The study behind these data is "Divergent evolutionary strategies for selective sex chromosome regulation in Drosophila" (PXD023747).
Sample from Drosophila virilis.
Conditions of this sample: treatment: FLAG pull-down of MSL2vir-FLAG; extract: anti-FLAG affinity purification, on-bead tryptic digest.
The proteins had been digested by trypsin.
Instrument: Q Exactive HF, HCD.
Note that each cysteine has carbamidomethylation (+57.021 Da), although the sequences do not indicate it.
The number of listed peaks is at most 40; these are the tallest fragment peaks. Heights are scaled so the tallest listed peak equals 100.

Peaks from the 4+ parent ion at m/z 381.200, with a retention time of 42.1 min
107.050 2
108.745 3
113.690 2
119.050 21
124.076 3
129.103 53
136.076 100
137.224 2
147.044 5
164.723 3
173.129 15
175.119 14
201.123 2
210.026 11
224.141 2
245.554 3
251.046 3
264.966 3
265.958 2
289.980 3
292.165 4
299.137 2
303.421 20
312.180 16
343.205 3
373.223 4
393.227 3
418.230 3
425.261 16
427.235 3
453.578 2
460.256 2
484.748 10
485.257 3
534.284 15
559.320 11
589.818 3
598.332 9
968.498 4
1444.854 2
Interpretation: YYKVDENGKIHR
Confidence: 0.99
Mods: none
Formula: C68H104N20O20
Bond coverage: 8 of 11
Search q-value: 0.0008
Measured neutral mass: 1520.771 Da
Residues the ladder does not order: E6-K9
Peaks accounted for: 136.076 is immonium Y | 175.119 is y1 | 292.165 is internal YK | 299.137 is a2 | 312.180 is y2 | 418.230 is y7-H2O²⁺ | 425.261 is y3 | 427.235 is y7²⁺ | 453.578 is y11³⁺ | 484.748 is y8²⁺ | 534.284 is y9²⁺ | 589.818 is y10-NH3²⁺ | 598.332 is y10²⁺ | 968.498 is y8